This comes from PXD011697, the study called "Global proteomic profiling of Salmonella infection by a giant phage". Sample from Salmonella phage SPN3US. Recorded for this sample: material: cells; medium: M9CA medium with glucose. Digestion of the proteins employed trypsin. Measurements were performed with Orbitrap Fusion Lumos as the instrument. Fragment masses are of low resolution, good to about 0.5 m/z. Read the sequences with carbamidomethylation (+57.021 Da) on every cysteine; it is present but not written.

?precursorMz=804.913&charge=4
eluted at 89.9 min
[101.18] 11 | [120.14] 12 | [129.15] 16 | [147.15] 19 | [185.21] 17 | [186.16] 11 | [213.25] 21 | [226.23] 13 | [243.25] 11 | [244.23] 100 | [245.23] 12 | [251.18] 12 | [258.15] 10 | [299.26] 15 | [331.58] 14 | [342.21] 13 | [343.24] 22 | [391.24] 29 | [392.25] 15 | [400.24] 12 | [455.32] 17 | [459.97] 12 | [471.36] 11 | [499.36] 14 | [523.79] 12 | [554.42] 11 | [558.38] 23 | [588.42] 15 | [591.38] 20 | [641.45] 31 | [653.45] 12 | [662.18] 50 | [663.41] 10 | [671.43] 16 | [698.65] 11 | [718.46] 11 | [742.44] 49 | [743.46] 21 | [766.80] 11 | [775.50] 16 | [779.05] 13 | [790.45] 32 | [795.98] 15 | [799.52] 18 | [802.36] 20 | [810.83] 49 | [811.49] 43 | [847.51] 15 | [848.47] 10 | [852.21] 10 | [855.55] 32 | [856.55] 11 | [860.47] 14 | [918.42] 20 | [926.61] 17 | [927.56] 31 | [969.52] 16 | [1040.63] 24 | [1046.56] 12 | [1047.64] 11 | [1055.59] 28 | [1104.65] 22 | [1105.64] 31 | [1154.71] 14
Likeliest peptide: HIGPDAAQQQEM[Oxidation]LNAVGAESLNALTGQIVPK
Reliability: near certain
Share of listed intensity explained: 50%
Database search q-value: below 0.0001
Order not shown by the fragments: H1-I2, G3-A6, A7-Q8, M12-L13, G17-L21, G26-I28
Matched peaks:
y1-H2O	129.15
y1	147.15
y2-H2O	226.23
y2	244.23
b2	251.18
y3	343.24
b9^2	459.97
b10^2	523.79
b11^2	588.42
b6	591.38
y6	641.45
b12^2 or b7	662.18
b13^2	718.46
y7	742.44
y7+i	743.46
b14^2	775.50
b8	790.45
b15^2	810.83
y8	855.55
y8+i	856.55
b16^2	860.47
b9	918.42
y9	926.61
y10	1040.63
b10	1046.56